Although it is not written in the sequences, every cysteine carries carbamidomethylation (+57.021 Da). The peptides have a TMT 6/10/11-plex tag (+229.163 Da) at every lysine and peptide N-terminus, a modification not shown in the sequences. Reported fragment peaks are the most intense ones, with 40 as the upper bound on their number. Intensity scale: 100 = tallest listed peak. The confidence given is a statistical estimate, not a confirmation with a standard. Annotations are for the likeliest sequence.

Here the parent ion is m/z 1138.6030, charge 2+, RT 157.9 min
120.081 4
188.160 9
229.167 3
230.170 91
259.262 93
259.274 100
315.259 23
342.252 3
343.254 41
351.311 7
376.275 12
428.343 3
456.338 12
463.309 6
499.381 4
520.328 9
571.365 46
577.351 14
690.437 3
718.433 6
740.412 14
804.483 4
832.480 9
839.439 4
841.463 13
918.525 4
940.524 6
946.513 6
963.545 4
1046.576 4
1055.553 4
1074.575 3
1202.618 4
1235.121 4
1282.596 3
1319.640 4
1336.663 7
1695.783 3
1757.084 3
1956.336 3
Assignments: 376.275 y1 +K, 463.309 y2 +S, 520.328 y3 +G, 577.351 y4 +G, 740.412 y5 +Y, 841.463 y6 +T, 940.524 y7 +V, 1055.553 y8 +D, 1202.618 y9 +F, 343.254 b1 +L, 456.338 b2 +I, 571.365 b3 +D, 718.433 b4 +F, 832.480 b5 +N, 946.513 b6 +N, 1074.575 b7 +Q, 1336.663 b9 +FD, 1319.640 b9-NH3, 315.259 a1, 428.343 a2, 690.437 a4, 804.483 a5, 918.525 a6, 1046.576 a7, 120.081 imm(F), 230.170 intact tag
Match: LIDFNNQFDVTYGGSK
Estimated confidence: secure, 99%
Precursor mass error: +1.1 ppm; Share of listed intensity explained: 59%; Cleavages seen: 15 of 15; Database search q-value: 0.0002; Order not shown by the fragments: none

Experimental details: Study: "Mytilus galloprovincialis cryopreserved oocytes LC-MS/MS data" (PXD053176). Origin (species): Mytilus galloprovincialis. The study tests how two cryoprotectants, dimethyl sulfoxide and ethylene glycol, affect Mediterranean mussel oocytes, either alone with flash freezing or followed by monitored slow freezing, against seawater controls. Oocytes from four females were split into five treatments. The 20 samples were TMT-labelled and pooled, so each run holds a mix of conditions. Experimental condition: material: oocytes; multiplexed conditions: seawater control, DMSO 1.5 M, ethylene glycol 1.5 M, each cryoprotectant with flash freezing or monitored slow freezing; fraction: 6. Proteins were proteolysed with trypsin. For these measurements the instrument was LTQ Orbitrap Elite.